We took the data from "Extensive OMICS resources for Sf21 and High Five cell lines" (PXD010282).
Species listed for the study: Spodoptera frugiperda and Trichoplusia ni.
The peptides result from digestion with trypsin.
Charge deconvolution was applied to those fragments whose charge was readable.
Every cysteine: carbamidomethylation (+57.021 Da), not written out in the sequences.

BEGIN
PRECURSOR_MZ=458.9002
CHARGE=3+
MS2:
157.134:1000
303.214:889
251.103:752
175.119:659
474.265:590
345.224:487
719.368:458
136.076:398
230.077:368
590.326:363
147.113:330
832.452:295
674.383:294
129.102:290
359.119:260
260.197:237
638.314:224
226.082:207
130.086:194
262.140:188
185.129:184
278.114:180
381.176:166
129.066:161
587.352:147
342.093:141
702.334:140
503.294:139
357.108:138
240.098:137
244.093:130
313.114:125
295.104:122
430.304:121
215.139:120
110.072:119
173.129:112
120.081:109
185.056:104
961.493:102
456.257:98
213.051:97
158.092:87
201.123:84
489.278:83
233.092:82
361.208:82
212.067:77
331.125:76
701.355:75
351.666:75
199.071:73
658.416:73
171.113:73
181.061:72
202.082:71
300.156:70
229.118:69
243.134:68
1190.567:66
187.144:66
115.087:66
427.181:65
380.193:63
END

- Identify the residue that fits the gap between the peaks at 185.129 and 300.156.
  The gap comes to 115.027. The residue that fits is aspartate (D), residue mass 115.027.

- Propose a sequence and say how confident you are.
  ALDNELETADKR 99%

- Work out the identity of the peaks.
  175.119 (y1), 303.214 (y2), 489.278 (y4), 590.326 (y5), 719.368 (y6), 832.452 (y7), 961.493 (y8), 1190.567 (y10), 185.129 (b2), 300.156 (b3), 158.092 (y1-NH3), 701.355 (y6-H2O), 638.314 (b6-H2O), 157.134 (a2), 359.119 (internal-DNE)

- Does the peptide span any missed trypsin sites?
  The number of missed sites is 1: after K11.

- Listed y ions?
  y1, y2, y4, y5, y6, y7, y8 and y10.